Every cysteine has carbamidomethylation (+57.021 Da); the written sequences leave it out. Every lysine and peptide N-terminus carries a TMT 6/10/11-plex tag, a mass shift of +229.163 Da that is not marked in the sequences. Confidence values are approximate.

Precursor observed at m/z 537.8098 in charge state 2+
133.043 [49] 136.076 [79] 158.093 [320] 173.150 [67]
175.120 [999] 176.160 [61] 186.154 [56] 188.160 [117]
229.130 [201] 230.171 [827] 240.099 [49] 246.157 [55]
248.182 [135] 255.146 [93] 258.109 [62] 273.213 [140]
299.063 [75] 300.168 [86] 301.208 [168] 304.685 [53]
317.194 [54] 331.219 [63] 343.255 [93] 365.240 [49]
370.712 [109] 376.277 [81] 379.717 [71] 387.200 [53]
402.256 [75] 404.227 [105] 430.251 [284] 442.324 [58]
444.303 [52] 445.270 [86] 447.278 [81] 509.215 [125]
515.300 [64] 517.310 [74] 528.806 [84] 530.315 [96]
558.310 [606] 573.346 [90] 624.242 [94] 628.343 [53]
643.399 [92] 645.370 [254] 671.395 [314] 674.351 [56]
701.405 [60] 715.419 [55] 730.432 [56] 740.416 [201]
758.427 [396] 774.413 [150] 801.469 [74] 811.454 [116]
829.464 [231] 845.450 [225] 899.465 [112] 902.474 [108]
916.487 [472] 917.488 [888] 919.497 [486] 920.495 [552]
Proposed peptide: AEQLSAAR
Estimated confidence: very high, 99%
Error: +1.7 ppm
Share of listed intensity explained: 56%
Cleavages seen: 7 of 7
Source protein: Spectrin beta chain, erythrocytic (Sptb, P15508)
Stretches of unproven order: none
Peak assignments: 158.093 y1-NH3+, 175.120 y1+, 229.130 y2-NH3+, 230.171 intact tag, 240.099 EQ-H2O internal, 246.157 y2+, 258.109 EQ internal, 273.213 a1+, 300.168 y3-NH3+, 301.208 b1+, 317.194 y3+, 387.200 y4-NH3+, 402.256 a2+, 404.227 y4+, 430.251 b2+, 517.310 y5+, 528.806 precursor-H2O++, 530.315 a3+, 558.310 b3+, 628.343 y6-NH3+, 643.399 a4+, 645.370 y6+, 671.395 b4+, 730.432 a5+, 740.416 b5-H2O+, 758.427 b5+, 774.413 y7+, 801.469 a6+, 811.454 b6-H2O+, 829.464 b6+

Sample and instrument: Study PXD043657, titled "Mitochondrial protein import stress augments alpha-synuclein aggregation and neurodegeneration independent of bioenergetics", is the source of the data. Taxon: Mus musculus. Conditions of this sample: material: spinal cord, Triton X-100 insoluble fraction; extract: 0.5% Triton X-100 insoluble fraction. Digestion was done with trypsin. Instrument | Orbitrap Fusion Lumos.